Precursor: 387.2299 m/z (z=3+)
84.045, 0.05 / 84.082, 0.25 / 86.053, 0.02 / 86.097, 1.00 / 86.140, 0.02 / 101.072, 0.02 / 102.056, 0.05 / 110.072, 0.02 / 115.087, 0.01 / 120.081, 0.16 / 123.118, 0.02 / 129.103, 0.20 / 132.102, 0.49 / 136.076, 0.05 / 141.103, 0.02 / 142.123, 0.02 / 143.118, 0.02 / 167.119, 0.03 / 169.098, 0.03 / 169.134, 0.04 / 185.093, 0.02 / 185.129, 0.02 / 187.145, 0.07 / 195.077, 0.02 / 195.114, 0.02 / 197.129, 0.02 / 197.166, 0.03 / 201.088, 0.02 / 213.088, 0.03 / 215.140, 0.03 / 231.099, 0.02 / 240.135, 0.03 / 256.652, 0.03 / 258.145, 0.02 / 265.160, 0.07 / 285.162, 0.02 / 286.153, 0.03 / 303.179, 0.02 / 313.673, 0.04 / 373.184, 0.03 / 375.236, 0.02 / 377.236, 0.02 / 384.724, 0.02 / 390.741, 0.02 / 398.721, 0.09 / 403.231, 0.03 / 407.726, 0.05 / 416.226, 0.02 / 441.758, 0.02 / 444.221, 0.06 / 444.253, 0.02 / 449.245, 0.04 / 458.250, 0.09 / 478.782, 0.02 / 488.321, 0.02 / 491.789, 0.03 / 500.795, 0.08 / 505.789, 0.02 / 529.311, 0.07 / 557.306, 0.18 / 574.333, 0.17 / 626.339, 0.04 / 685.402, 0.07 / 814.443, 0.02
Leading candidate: RESALKETLL
ID confidence: 99%
Modifications: none; Formula: C50H90N14O17; Monoisotopic mass: 1158.6608 Da; Cleavages seen: 8 of 9; Species: Homo sapiens; Neutral mass: 1158.668 Da; Order not fixed by the main ion series: R1-E2
Peak annotations: 132.102: y1, 286.153: b2, 373.184: b3, 444.221: b4, 557.306: b5, 685.402: b6, 814.443: b7, 407.726: b7++, 458.250: b8++, 398.721: b7-H2O++, 449.245: b8-H2O++, 505.789: b9-H2O++, 416.226: a4, 529.311: a5, 185.129: int(AL), 187.145: int(TL-CO), 197.129: int(TL-H2O), 213.088: int(ET-H2O), 215.140: int(TL), 231.099: int(ET), 240.135: int(KE-H2O), 258.145: int(KE), 84.045: imm(E-H2O), 84.082: imm(K-NH3), 86.097: imm(L/I), 102.056: imm(E)

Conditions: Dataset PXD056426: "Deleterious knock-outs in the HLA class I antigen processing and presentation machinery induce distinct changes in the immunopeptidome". Taxon: Homo sapiens. No protease digestion was performed before the peptides were measured. Instrument = Q Exactive HF; fragmentation = HCD.